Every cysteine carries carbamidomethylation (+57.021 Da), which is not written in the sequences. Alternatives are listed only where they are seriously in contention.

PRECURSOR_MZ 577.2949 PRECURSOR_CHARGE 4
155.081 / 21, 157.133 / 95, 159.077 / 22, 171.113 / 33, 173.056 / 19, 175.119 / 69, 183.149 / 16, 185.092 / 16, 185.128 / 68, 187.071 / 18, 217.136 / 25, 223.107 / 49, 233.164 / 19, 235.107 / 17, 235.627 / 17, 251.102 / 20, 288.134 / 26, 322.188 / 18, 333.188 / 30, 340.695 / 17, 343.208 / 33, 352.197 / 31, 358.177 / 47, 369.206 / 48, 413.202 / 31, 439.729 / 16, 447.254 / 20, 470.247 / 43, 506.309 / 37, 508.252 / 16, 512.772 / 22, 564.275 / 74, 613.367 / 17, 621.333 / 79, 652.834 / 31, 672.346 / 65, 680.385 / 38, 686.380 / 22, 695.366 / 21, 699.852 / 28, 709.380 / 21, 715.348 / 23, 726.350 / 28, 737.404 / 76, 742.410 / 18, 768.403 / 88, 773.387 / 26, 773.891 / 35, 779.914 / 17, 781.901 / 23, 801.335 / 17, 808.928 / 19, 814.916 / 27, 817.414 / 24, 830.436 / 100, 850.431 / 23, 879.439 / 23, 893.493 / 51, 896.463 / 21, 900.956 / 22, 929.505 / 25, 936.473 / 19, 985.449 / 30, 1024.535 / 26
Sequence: IASYATAGLDPSIMGVGPIHASR, carrying a sodium ion in place of a proton (+21.982 Da) at an undetermined site (prob. 90%)
Taxon: Ruegeria pomeroyi
Neutral mass: 2305.150 Da
Fragment matches:
155.081 / 21 = int GP, 157.133 / 95 = a2, 159.077 / 22 = int AS, 171.113 / 33 = int GL, 173.056 / 19 = unknown, 175.119 / 69 = y1, 183.149 / 16 = unknown, 185.092 / 16 = int PS, 185.128 / 68 = b2, 187.071 / 18 = unknown, 217.136 / 25 = unknown, 223.107 / 49 = int SY-CO, 233.164 / 19 = unknown, 235.107 / 17 = int YA, 235.627 / 17 = y4++, 251.102 / 20 = int SY, 288.134 / 26 = unknown, 322.188 / 18 = int IHA, 333.188 / 30 = y3, 340.695 / 17 = y6++, 343.208 / 33 = unknown, 352.197 / 31 = unknown, 358.177 / 47 = unknown, 369.206 / 48 = y7++, 413.202 / 31 = unknown, 439.729 / 16 = unknown, 447.254 / 20 = y9++, 470.247 / 43 = y4, 506.309 / 37 = unknown, 508.252 / 16 = unknown, 512.772 / 22 = y10++, 564.275 / 74 = unknown, 613.367 / 17 = unknown, 621.333 / 79 = unknown, 652.834 / 31 = unknown, 672.346 / 65 = unknown, 680.385 / 38 = y6, 686.380 / 22 = unknown, 695.366 / 21 = unknown, 699.852 / 28 = unknown, 709.380 / 21 = unknown, 715.348 / 23 = unknown, 726.350 / 28 = unknown, 737.404 / 76 = y7, 742.410 / 18 = unknown, 768.403 / 88 = unknown, 773.387 / 26 = unknown, 773.891 / 35 = unknown, 779.914 / 17 = unknown, 781.901 / 23 = unknown, 801.335 / 17 = unknown, 808.928 / 19 = unknown, 814.916 / 27 = y16++, 817.414 / 24 = unknown, 830.436 / 100 = b9-H2O, 850.431 / 23 = y17++, 879.439 / 23 = unknown, 893.493 / 51 = y9, 896.463 / 21 = unknown, 900.956 / 22 = y18++, 929.505 / 25 = unknown, 936.473 / 19 = y19++, 985.449 / 30 = unknown, 1024.535 / 26 = y10

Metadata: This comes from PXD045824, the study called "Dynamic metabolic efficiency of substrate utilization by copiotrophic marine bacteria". Organisms in this study: Alteromonas macleodii and Ruegeria pomeroyi DSS-3. Conditions of this sample: strain: DSS-3; material: cells; medium: glucose + acetate. Protease for the digest: trypsin. Instrument: Orbitrap Fusion.